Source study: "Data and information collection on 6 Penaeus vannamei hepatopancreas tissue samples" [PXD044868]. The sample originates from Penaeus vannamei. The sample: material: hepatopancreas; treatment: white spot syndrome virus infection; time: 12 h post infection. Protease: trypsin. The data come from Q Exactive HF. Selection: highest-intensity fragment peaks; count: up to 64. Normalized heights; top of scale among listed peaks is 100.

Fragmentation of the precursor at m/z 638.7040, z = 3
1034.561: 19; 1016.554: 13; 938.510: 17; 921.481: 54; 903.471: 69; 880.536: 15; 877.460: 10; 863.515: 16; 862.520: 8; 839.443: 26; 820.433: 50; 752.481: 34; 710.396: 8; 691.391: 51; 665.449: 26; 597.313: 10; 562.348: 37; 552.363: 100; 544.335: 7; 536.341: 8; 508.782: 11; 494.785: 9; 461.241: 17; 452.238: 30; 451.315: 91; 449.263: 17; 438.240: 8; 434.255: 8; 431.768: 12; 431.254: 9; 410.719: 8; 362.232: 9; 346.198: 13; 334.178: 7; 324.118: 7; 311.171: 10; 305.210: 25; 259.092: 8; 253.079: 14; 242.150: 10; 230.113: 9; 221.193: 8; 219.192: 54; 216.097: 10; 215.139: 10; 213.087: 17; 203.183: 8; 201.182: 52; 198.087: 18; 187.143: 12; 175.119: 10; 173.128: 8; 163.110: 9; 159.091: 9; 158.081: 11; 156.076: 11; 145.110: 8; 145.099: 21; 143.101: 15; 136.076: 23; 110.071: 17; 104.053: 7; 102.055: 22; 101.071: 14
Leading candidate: (itraq8)-GSLEETIQSLTK(itraq8)
Posterior probability: 99%
Not ruled out: n/a
Elemental formula: C69[13C]14H144N20[15N]2O28
Calculated mass: 1913.0931 Da
Matched intensity: 60%
Source protein: Protein lava lamp (C7M84_006268, A0A423TFB8)
Residues: 510-521
Taxon: Penaeus vannamei
Fragment matches:
451.32 → y1
552.36 → y2
665.45 → y3
752.48 → y4
880.54 → y5
362.23 → b1
449.26 → b2
562.35 → b3
691.39 → b4
820.43 → b5
921.48 → b6
1034.56 → b7
862.52 → y5-H2O
863.52 → y5-NH3
431.77 → y5-H2O++
431.25 → b2-H2O
544.34 → b3-H2O
903.47 → b6-H2O
1016.55 → b7-H2O
187.14 → int TI-CO
198.09 → int QS-H2O
215.14 → int TI
216.10 → int QS
242.15 → int IQ
259.09 → int EE
101.07 → imm. Q
102.06 → imm. E
305.21 → intact tag